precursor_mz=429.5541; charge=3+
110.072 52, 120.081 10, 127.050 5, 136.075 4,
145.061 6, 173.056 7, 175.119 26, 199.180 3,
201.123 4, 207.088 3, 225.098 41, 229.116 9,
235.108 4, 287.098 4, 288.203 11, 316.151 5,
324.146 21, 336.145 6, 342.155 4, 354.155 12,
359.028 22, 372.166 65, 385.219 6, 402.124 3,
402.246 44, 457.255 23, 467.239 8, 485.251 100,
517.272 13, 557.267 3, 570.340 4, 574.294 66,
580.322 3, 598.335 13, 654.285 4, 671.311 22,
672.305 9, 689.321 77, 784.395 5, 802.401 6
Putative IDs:
* HSFLLDGDNIR (near certain)
Precursor error: -0.8 ppm; Bonds covered: 9 of 10; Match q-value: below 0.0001; Order not shown by the fragments: H1-S2
Marked peaks:
110.072 52 H immonium, 120.081 10 F immonium, 127.050 5 ?, 136.075 4 ?,
145.061 6 int(DG-CO), 173.056 7 int(DG), 175.119 26 y1, 199.180 3 ?,
201.123 4 int(LD-CO), 207.088 3 b2-H2O, 225.098 41 b2, 229.116 9 int(LD),
235.108 4 int(SF), 287.098 4 int(GDN), 288.203 11 y2, 316.151 5 ?,
324.146 21 ?, 336.145 6 ?, 342.155 4 ?, 354.155 12 b3-H2O,
359.028 22 ?, 372.166 65 b3, 385.219 6 y3-NH3, 402.124 3 int(DGDN),
402.246 44 y3, 457.255 23 a4, 467.239 8 b4-H2O, 485.251 100 b4,
517.272 13 y4, 557.267 3 y5-NH3, 570.340 4 a5, 574.294 66 y5,
580.322 3 b5-H2O, 598.335 13 b5, 654.285 4 ?, 671.311 22 y6-H2O,
672.305 9 ?, 689.321 77 y6, 784.395 5 y7-H2O, 802.401 6 y7

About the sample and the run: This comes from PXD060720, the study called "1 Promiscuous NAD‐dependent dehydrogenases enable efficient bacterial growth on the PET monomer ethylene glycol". Species sampled: Paracoccus denitrificans SD1. Conditions of this sample: material: cells. The protein sample was treated with trypsin for digestion. Spectra were acquired by HCD fragmentation; the instrument was Orbitrap Exploris 480.